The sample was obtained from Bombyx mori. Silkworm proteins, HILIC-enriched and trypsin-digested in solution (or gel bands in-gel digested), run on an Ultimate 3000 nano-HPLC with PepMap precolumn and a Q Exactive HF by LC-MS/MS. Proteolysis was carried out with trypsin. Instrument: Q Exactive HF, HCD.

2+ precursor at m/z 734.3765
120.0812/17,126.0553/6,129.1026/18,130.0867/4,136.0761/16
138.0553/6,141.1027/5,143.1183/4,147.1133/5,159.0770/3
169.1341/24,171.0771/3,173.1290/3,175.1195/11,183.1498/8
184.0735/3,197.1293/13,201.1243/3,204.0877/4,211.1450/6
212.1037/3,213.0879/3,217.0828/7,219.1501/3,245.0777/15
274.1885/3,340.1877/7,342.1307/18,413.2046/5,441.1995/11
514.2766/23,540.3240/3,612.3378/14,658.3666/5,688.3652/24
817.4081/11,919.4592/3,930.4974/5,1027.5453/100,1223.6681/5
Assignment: DEPVPLEPTSEVR (99%)
Explained intensity: 72%
Bonds covered: 8 of 12
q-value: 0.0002
Species: Bombyx mori
Stretches of unproven order: D1-E2, P8-E11
Interpreted peaks:
- y(9), 1027.5453
- int. PV-CO, 169.1341
- y(6), 688.3652
- y(9)(2+), 514.2766
- b(3), 342.1307
- b(2), 245.0777
- y(11)(2+), 612.3378
- int. PV, 197.1293
- y(7), 817.4081
- y(1), 175.1195
- b(4), 441.1995
- int. PL-CO, 183.1498
- a(2), 217.0828
- int. PLE, 340.1877
- int. PL, 211.1450
- a(4), 413.2046
- y(8), 930.4974
- y(11), 1223.6681
- y(2), 274.1885